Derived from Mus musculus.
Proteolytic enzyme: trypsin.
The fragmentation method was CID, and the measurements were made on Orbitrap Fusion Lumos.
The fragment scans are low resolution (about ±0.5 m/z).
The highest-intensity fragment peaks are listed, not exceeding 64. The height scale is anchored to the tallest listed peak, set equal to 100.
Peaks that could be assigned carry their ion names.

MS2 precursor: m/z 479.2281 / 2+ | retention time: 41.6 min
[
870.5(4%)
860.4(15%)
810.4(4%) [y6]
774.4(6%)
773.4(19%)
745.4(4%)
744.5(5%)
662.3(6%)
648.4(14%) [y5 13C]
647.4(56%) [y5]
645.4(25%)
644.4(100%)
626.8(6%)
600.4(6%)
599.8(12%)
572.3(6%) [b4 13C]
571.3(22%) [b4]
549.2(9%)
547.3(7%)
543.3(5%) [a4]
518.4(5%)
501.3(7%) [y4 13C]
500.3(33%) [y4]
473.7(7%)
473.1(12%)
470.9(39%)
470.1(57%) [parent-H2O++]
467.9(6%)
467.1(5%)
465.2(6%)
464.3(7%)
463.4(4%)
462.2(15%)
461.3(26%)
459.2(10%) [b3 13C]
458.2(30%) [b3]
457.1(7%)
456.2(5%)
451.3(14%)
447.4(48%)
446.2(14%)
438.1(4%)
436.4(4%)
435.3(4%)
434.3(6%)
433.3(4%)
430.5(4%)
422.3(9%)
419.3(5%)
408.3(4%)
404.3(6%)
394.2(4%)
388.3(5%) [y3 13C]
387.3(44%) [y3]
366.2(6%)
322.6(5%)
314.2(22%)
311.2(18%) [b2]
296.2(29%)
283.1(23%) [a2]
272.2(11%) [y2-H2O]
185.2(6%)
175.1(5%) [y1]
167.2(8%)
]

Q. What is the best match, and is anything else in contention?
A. M[+15.9949]YFLPDR
Estimated confidence: very strong

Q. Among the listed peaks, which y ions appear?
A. y1, y3, y4, y5 and y6.

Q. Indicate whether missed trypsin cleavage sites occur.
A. No, none.